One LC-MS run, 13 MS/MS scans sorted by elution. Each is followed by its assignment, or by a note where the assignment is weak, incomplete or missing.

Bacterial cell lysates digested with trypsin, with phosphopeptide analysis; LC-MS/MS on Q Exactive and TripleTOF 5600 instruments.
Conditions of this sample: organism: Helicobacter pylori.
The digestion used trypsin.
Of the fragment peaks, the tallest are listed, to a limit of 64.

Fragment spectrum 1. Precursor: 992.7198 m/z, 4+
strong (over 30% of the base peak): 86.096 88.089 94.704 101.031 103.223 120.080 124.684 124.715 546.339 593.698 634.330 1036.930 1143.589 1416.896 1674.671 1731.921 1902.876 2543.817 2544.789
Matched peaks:
86.096,imm. L/I
1731.921,y14
Sequences that fit: {"[+144.1021]-EEGEGMETTDTESVSSASTYTQSLEQLLNSPETK[+144.1021] selected as M+1": 0.50, "[+144.1021]-MEAPGPAQAAAAESNSREVTEDAADWAPALC[+57.0215]PSPEAR": 0.15}
More than one sequence is compatible with the scan.

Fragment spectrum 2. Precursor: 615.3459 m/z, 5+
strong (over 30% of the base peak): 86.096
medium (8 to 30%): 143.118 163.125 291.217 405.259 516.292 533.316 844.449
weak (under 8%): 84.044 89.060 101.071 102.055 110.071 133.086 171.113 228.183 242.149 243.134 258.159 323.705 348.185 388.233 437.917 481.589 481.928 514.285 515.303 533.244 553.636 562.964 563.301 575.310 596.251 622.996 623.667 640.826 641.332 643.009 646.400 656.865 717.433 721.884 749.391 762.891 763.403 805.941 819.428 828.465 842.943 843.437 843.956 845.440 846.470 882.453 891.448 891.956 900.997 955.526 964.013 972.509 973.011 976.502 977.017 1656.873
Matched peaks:
84.044,imm. E-H2O
86.096,imm. L/I
101.071,imm. Q
102.055,imm. E
143.118,internal-GL-CO
171.113,internal-GL
242.149,internal-LQ
243.134,internal-LE
291.217,y1
323.705,y4(2+)
388.233,y2-NH3
405.259,y2
514.285,y20(5+)
515.303,y3-H2O
516.292,y3-NH3
533.316,y3
623.667,y13(3+)
646.400,y4
Sequences that fit: {"[+144.1021]-VYVGGLESRVLK[+144.1021]YTAQNMELQNK[+144.1021]": 0.45, "[+144.1021]-IM[+15.9949]VLDSGRLK[+144.1021]EYDEPYVLLQNK[+144.1021] selected as M+1": 0.15}
More than one sequence is compatible with the scan.

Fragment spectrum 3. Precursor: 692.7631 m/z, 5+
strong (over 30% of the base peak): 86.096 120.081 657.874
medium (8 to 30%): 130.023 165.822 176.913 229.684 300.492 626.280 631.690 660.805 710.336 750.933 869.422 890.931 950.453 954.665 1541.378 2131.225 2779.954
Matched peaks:
86.096,imm. L/I
120.081,imm. F
660.805,b10(2+)
710.336,b11(2+)
869.422,b6
Sequences that fit: {"[+144.1021]-ELEESHDQHAVLVLQPAVEAFFLVHATER selected as M+1": 0.55}

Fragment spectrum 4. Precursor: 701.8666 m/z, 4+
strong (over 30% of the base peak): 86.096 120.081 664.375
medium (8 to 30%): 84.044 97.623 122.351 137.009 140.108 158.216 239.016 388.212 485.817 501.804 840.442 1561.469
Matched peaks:
84.044,imm. E-H2O
86.096,imm. L/I
120.081,imm. F
388.212,b4(2+)
664.375,y6
Sequences that fit: {"[+144.1021]-DK[+144.1021]QDLIFGC[+57.0215]EQGVDFVAASFIR selected as M+1": 0.60}

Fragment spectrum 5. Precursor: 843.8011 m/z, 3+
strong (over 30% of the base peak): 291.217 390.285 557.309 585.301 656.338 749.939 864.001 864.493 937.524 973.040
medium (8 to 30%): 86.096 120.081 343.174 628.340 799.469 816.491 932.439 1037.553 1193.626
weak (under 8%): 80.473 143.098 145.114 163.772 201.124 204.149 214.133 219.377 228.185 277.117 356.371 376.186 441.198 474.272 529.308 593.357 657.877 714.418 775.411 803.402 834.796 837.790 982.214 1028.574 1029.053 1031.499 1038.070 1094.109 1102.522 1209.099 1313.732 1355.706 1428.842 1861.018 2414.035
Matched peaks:
86.096,imm. L/I
120.081,imm. F
201.124,internal-TV
214.133,b1
277.117,internal-FE
291.217,y1
343.174,b2
376.186,internal-FEV
390.285,y2
585.301,b4
593.357,y9(2+)
628.340,a5
656.338,b5
657.877,y10(2+)
714.418,y11(2+)
749.939,y12(2+)
775.411,a6
799.469,y13(2+)
803.402,b6
816.491,y6
837.790,p-H2O(3+)
864.001,y14(2+)
932.439,b7
937.524,y15(2+)
973.040,y16(2+)
1028.574,y17-H2O(2+)
1029.053,y17-NH3(2+)
1031.499,b8
1037.553,y17(2+)
1094.109,y18(2+)
Sequences that fit: {"[+144.1021]-S[-18.0106]ELEAFEVALENVRPTVEVK[+144.1021]": 0.85}
Elemental formula: C108[13C]6H185N27[15N]2O35
Explained intensity: 76%
Bond coverage: 14 of 19

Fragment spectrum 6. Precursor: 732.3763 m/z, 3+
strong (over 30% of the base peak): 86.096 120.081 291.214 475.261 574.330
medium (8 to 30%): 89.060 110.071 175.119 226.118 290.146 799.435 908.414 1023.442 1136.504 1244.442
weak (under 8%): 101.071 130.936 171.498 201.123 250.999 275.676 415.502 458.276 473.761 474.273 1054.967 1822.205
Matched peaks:
86.096,imm. L/I
101.071,imm. Q
120.081,imm. F
175.119,y1
226.118,internal-PQ
290.146,y2
475.261,b3
574.330,b4
799.435,b6
908.414,y7
1023.442,y8
1136.504,y9
Sequences that fit: {"[+144.1021]-TTQVPQFILDDFIQN[+0.9840]DR": 0.95}
Elemental formula: C95[13C]3H151N24[15N]O32
Explained intensity: 77%
Bond coverage: 8 of 16

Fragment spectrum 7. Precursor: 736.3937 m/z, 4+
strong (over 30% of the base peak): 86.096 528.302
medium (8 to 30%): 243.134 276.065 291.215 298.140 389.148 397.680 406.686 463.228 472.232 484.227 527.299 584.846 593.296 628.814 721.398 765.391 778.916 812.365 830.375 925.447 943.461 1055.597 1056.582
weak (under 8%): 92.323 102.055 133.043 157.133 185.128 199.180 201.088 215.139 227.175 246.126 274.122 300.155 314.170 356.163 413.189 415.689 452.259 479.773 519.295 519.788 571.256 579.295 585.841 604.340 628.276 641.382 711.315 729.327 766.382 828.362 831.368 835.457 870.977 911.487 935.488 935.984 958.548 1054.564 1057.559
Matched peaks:
86.096,imm. L/I
102.055,imm. E
133.043,imm. C(cam)
157.133,internal-AL-CO
185.128,internal-AL
199.180,internal-LL-CO
201.088,internal-EA
215.139,internal-LE-CO
227.175,internal-LL
243.134,internal-LE
246.126,internal-C[+57.0215]I-CO
274.122,internal-C[+57.0215]I
276.065,internal-DC[+57.0215]
291.215,y1
300.155,internal-ALD
314.170,internal-LEA
389.148,internal-LDC[+57.0215]
413.189,b3-H2O
452.259,internal-PPTR
479.773,y7(2+)
484.227,b4-H2O
519.295,y8-H2O(2+)
519.788,y8-NH3(2+)
528.302,y8(2+)
571.256,b5-H2O
584.846,y9(2+)
604.340,y4
628.276,b6-H2O
641.382,y10(2+)
721.398,y11(2+)
729.327,b7-H2O
778.916,y12(2+)
835.457,y13(2+)
870.977,y14(2+)
935.488,y15(2+)
935.984,y15(2+) isotope
958.548,y7
1055.597,y8
Sequences that fit: {"[+144.1021]-DGNASGTPLLEALDC[+57.0215]ILPPTRPTDK[+144.1021] selected as M+3": 0.90}
Elemental formula: C121[13C]6H211N33[15N]2O42S
Explained intensity: 67%
Bond coverage: 11 of 24

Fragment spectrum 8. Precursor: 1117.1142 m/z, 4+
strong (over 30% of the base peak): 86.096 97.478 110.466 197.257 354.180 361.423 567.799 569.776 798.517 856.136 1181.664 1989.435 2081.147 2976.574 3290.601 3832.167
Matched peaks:
86.096,imm. L/I
569.776,b9(2+)
798.517,y6
1181.664,y32(3+)
Sequences that fit: {"[+144.1021]-NAQHVEVESIPLPDMPHAPSNILIQDIPLPGAQPPSILK[+144.1021] selected as M+1": 0.30}

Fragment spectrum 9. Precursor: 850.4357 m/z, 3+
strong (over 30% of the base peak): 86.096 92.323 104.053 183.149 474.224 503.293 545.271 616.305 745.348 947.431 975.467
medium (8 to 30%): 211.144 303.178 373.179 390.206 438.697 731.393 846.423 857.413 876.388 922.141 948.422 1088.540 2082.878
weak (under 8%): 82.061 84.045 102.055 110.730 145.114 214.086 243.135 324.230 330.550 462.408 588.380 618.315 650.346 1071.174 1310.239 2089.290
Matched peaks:
84.045,imm. E-H2O
86.096,imm. L/I
102.055,imm. E
104.053,imm. M
303.178,y3
373.179,y4-NH3
390.206,y4
474.224,b3
503.293,y5
545.271,b4
616.305,b5
618.315,y6
731.393,y7
745.348,b6
846.423,y8
876.388,b7
947.431,b8
975.467,y9
1088.540,y10
Sequences that fit: {"[+144.1021]-AEEAAEMAISSP[+15.9949]LLEDIDLSGAR selected as M+1": 0.90}
Elemental formula: C104[13C]3H178N27[15N]O41S
Explained intensity: 70%
Bond coverage: 14 of 22

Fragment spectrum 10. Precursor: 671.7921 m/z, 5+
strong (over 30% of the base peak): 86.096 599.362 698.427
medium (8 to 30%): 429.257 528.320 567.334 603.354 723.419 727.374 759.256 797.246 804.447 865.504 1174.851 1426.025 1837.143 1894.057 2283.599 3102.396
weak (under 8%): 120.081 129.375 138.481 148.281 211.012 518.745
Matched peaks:
86.096,imm. L/I
429.257,b3
528.320,b4
567.334,y8(2+)
599.362,b5
698.427,b6
723.419,y12(2+)
804.447,y6
865.504,y15(2+)
Sequences that fit: {"[+144.1021]-GNLVAVISN[+0.9840]GTAVLGLGNIGALAGK[+144.1021]PVMEGK[+144.1021] selected as M+1": 0.75, "[+144.1021]-GNLVAVISNGTAVLGLGNIGALAGK[+144.1021]PVMEGK[+144.1021] selected as M+2": 0.10}
The extra dalton could be deamidation or an isotope peak.

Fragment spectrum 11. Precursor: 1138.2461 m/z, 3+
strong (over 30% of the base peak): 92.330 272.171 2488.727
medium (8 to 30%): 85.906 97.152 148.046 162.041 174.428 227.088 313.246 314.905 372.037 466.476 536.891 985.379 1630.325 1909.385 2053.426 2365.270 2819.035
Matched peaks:
272.171,y2
Sequences that fit: {"[+144.1021]-EAVYTMGLN[+0.9840]GGQLGYLLDPNGEK[+144.1021]C[+57.0215]VTAPR": 0.30, "[+144.1021]-EAVYTMGLNGGQLGYLLDPN[+0.9840]GEK[+144.1021]C[+57.0215]VTAPR": 0.20, "[+144.1021]-EAVYTMGLNGGQLGYLLDPNGEK[+144.1021]C[+57.0215]VTAPR selected as M+1": 0.10}
The extra dalton could be deamidation or an isotope peak.

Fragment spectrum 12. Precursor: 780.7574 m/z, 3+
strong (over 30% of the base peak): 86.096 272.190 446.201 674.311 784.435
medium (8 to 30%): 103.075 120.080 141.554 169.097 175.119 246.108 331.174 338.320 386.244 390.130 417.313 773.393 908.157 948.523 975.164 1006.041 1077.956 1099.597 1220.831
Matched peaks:
86.096,imm. L/I
169.097,internal-PA
175.119,y1
272.190,y4(2+)
331.174,b2
386.244,y6(2+)
446.201,b3
674.311,b5
Sequences that fit: {"[+144.1021]-AN[+0.9840]DIDVPAALIDSEIDVLRR": 0.90}
Elemental formula: C98[13C]3H170N27[15N]O35
Explained intensity: 50%
Bond coverage: 6 of 19

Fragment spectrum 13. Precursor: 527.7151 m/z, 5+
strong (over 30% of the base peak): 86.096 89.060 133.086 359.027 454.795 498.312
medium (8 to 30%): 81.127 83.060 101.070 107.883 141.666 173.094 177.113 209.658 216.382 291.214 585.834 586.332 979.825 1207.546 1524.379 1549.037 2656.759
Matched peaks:
86.096,imm. L/I
101.070,imm. Q
291.214,y1
454.795,y5(2+)
498.312,y6(2+)
585.834,b9(2+)
586.332,b9(2+) isotope
Sequences that fit: {"[+144.1021]-FLSHSLVELLNQISPTFK[+144.1021]K[+144.1021] selected as M+1": 0.55}